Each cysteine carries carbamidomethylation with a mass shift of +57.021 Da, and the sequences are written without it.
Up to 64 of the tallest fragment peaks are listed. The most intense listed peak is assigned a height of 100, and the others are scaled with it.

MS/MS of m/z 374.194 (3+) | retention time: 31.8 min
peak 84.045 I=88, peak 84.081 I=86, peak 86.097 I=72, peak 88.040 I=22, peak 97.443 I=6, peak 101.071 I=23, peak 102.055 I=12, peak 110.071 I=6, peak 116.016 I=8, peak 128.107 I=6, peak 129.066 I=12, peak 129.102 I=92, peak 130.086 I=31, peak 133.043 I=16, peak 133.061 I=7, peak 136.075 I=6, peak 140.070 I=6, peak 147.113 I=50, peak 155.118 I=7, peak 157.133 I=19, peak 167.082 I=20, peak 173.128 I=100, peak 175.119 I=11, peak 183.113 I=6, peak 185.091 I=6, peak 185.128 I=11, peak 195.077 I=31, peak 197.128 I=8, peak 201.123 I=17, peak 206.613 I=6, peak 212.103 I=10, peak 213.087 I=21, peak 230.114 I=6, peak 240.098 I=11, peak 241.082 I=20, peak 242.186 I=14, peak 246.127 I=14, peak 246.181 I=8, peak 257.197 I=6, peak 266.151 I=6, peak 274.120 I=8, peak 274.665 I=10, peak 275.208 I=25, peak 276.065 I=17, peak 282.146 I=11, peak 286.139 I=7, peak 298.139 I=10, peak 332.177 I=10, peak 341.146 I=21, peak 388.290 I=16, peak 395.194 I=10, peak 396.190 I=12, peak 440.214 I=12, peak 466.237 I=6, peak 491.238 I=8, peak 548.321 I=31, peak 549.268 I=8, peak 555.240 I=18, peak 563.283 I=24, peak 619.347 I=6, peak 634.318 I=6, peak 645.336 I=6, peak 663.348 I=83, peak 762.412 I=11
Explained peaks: y1 = 147.113; y2 = 275.208; y3 = 388.290; y4 = 548.321; y4^2 = 274.665; y5 = 663.348; y5^2 = 332.177; y6 = 762.412; y1-H2O = 129.102; y1-NH3 = 130.086; y2-H2O = 257.197; y4-NH3^2 = 266.151; y5-H2O = 645.336; b2-H2O = 240.098; b2-NH3 = 241.082; b3-H2O = 341.146; b4-H2O = 440.214; b5-H2O = 555.240; a1 = 101.071; a2 = 230.114; imm E-H2O = 84.045; imm K-NH3 = 84.081; imm L/I = 86.097; imm D = 88.040; imm E = 102.055; imm C(cam) = 133.043
Suggested sequence: QETVDCLKK
Match probability: 0.99
Could also be: none
Formula: C46H81N13O17S
Monoisotopic mass: 1119.5594 Da
Share of listed intensity explained: 61%
Bond coverage: 6 of 8
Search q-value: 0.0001
Stretches of unproven order: Q1-T3

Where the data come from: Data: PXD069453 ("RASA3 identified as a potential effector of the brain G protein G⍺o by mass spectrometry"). Taxon: Mus musculus. Sample details: material: whole brain lysate immunoprecipitate; treatment: control IgG IP; extract: gel plug in-gel tryptic digest. Enzymatic digestion was performed using trypsin. Tandem mass spectra were obtained on Q Exactive Plus by means of HCD fragmentation.